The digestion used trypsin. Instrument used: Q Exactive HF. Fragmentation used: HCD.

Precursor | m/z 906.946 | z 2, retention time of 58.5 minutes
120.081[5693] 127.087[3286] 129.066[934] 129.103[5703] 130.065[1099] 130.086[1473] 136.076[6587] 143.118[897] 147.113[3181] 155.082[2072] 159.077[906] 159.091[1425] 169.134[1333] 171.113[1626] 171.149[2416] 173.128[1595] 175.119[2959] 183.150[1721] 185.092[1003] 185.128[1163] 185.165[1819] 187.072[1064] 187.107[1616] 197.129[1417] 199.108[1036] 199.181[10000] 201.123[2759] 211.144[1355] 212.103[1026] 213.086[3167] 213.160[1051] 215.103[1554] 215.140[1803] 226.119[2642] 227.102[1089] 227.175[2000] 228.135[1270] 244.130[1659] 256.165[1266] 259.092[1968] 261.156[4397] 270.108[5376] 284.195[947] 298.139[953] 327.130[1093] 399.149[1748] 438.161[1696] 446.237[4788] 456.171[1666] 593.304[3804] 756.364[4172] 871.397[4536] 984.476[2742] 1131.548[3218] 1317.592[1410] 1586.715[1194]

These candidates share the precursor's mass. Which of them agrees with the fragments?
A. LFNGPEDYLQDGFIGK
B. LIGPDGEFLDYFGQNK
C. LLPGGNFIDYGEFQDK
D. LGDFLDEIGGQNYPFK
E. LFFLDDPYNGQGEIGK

B fits best. The counts of b and y ions that match are 2 for A, 12 for B, 3 for C, 2 for D and 2 for E.

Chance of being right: 99%
Peak labels:
  120.081 F immonium
  127.087 int. GP-CO
  129.103 y1-H2O+
  130.086 y1-NH3+
  136.076 Y immonium
  143.118 int. IG-CO
  147.113 y1+
  155.082 int. GP
  159.077 int. GE-CO
  171.113 int. IG
  185.092 int. PD-CO
  187.072 int. GE
  199.181 a2+
  213.086 int. PD
  227.175 b2+
  244.130 y2-NH3+
  261.156 y2+
  270.108 int. GPD
  284.195 b3+
  327.130 int. GPDG
  399.149 int. PDGE
  446.237 y4+
  593.304 y5+
  756.364 y6+
  871.397 y7+
  984.476 y8+
  1131.548 y9+
  1317.592 y11+
  1586.715 y14+